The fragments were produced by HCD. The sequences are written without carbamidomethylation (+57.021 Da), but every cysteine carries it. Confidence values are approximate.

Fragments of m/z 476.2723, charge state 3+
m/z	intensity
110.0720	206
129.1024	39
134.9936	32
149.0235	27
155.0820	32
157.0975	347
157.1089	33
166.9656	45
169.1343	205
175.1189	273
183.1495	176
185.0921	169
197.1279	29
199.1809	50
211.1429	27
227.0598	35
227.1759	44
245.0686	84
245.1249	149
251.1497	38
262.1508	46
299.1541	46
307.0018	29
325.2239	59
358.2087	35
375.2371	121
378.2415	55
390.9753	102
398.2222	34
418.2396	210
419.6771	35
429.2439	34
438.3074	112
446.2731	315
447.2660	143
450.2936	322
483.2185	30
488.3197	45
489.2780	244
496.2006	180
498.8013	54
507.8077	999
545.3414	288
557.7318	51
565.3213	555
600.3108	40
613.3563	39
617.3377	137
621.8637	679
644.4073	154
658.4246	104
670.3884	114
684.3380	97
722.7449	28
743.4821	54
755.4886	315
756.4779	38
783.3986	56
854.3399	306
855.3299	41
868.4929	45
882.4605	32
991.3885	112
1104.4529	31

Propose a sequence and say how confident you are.
SPLDDRVVVALSR
Conf.: high

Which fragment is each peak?
175.1189 is y1+ +R | 262.1508 is y2+ +S | 375.2371 is y3+ +L | 446.2731 is y4+ +A | 545.3414 is y5+ +V | 644.4073 is y6+ +V | 743.4821 is y7+ +V | 450.2936 is y8++ +R | 507.8077 is y9++ +D | 565.3213 is y10++ +D | 621.8637 is y11++ +L | 670.3884 is y12++ +P | 185.0921 is b2+ +SP | 684.3380 is b6+ | 783.3986 is b7+ +V | 882.4605 is b8+ +V | 157.1089 is y1-H2O+ | 245.1249 is y2-NH3+ | 358.2087 is y3-NH3+ | 429.2439 is y4-NH3+ | 498.8013 is y9-H2O++ | 613.3563 is y11-NH3++ | 157.0975 is a2+ | 183.1495 is int. PL-CO | 211.1429 is int. PL

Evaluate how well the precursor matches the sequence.
We calculate m/z 476.2719, so the error is +0.8 ppm.

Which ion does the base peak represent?
The annotation at m/z 507.8077 is y9++, which stands for the last 9 residues (DRVVVALSR), charge 2+.

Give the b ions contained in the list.
b2, b6, b7 and b8.

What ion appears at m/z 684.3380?
The peak at m/z 684.3380 is b6+: the first 6 residues (SPLDDR), charge 1+.